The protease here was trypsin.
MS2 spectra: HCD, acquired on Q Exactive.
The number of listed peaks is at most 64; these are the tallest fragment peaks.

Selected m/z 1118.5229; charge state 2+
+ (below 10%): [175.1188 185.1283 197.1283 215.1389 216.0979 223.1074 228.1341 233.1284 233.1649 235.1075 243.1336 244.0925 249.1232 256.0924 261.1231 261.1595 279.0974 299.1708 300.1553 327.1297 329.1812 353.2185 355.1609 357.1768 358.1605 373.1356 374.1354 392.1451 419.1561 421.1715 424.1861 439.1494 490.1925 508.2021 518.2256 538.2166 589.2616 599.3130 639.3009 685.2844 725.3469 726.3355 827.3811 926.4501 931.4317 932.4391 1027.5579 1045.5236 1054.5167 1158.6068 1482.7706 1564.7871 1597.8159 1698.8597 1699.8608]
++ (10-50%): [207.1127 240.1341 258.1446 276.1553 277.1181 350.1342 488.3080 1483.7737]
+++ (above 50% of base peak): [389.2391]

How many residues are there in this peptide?
It contains 20 residues.

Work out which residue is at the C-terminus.
Lysine (K)

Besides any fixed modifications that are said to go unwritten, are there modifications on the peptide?
Yes, as follows: trioxidation on C16.

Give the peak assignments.
276.16 y2, 389.24 y3, 488.31 y4, 639.30 y5, 726.34 y6, 827.38 y7, 926.45 y8, 235.11 b2, 350.13 b3, 421.17 b4, 508.20 b5, 258.14 y2-H2O, 490.19 b5-H2O, 589.26 b6-H2O, 207.11 a2, 185.13 LA internal, 215.14 EL-CO internal, 216.10 QD-CO internal, 228.13 VQ internal, 243.13 EL internal, 244.09 QD internal, 279.10 YD internal, 358.16 DEL internal, 373.14 QDE internal, 439.15 VTSC(triox) internal

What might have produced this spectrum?
AYDASVQDELAFVTSC(triox)VLEK (fairly high, 90%)

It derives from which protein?
Homoserine dehydrogenase (Cthe_1376, A3DF79, Acetivibrio thermocellus), residues 370 to 389.